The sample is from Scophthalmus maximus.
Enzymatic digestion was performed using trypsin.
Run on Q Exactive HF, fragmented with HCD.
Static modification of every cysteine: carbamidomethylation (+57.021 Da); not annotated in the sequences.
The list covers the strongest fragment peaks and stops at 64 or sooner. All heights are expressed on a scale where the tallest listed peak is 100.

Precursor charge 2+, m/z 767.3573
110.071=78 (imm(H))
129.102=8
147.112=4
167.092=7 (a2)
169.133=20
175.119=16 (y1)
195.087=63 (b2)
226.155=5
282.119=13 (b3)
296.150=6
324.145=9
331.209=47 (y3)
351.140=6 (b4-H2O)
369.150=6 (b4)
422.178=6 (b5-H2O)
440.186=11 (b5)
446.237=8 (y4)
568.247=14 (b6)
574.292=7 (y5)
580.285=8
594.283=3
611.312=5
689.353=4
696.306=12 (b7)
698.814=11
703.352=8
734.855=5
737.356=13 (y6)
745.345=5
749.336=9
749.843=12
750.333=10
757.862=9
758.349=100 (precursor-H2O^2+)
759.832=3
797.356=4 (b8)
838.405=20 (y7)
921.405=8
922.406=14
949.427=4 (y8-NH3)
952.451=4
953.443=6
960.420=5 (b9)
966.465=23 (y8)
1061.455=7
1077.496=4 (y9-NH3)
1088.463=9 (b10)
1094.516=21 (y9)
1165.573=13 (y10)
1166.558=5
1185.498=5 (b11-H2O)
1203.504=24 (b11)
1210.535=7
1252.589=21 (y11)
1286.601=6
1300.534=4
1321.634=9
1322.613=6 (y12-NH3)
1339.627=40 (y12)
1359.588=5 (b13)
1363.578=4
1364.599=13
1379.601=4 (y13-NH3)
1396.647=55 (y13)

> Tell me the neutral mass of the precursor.
1532.700 Da, obtained as 2 × (m/z − 1.00728).

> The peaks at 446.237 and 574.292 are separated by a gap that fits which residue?
Delta = 128.055; match: glutamine (Q) (residue mass 128.059).

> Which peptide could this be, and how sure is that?
  HGSSAQQTYQDGVR - secure

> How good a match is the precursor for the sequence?
Using the theoretical m/z of 767.3557, one obtains an error of +2.1 ppm.

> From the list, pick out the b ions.
b2, b3, b4, b5, b6, b7, b8, b9, b10, b11 and b13.

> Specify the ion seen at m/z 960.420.
The peak at m/z 960.420 is b9: the first 9 residues (HGSSAQQTY), charge 1+.